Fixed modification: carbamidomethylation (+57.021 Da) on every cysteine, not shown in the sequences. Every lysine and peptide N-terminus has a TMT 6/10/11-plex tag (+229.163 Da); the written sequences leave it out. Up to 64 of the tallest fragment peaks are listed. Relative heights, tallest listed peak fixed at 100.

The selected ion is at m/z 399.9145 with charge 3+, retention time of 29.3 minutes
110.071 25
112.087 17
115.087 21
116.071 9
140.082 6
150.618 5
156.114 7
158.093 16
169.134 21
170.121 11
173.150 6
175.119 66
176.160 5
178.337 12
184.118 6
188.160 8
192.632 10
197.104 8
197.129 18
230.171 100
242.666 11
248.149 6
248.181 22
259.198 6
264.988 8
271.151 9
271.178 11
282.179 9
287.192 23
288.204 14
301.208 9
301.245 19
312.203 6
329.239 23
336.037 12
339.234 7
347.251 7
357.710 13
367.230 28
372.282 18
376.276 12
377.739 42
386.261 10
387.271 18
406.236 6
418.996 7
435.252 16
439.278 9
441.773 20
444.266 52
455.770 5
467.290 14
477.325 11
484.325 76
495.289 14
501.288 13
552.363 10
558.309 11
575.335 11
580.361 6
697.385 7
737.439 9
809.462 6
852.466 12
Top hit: VN[+0.9840]GGRPVLR, probability 0.99
Modifications: deamidation on N2
Elemental formula: C49[13C]4H93N16[15N]O14
Share of listed intensity explained: 59%
Cleavages seen: 8 of 8
Protein's organism: Homo sapiens
Observed mass: 1196.722 Da
Order taken from the database: none
Peaks accounted for:
110.071 25 ?
112.087 17 immonium R-NH3
115.087 21 ?
116.071 9 ?
140.082 6 ?
150.618 5 ?
156.114 7 ?
158.093 16 y1-NH3
169.134 21 internal-PV-CO
170.121 11 ?
173.150 6 ?
175.119 66 y1
176.160 5 ?
178.337 12 ?
184.118 6 ?
188.160 8 ?
192.632 10 ?
197.104 8 ?
197.129 18 internal-PV
230.171 100 tag ion
242.666 11 y4^2
248.149 6 ?
248.181 22 ?
259.198 6 ?
264.988 8 ?
271.151 9 internal-GGR
271.178 11 y2-NH3
282.179 9 ?
287.192 23 ?
288.204 14 y2
301.208 9 ?
301.245 19 a1
312.203 6 y5-NH3^2
329.239 23 b1
336.037 12 ?
339.234 7 ?
347.251 7 ?
357.710 13 b5^2
367.230 28 ?
372.282 18 ?
376.276 12 ?
377.739 42 y7^2
386.261 10 ?
387.271 18 y3
406.236 6 b6^2
418.996 7 ?
435.252 16 y8^2
439.278 9 ?
441.773 20 ?
444.266 52 b2
455.770 5 b7^2
467.290 14 ?
477.325 11 ?
484.325 76 y4
495.289 14 ?
501.288 13 b3
552.363 10 ?
558.309 11 b4
575.335 11 ?
580.361 6 ?
697.385 7 b5-NH3
737.439 9 y7-NH3
809.462 6 ?
852.466 12 y8-NH3

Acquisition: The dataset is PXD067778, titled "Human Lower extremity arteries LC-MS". The sample is from Homo sapiens. Sample conditions: material: lower extremity artery. Proteins were digested with trypsin. These are HCD spectra acquired on TripleTOF 5600.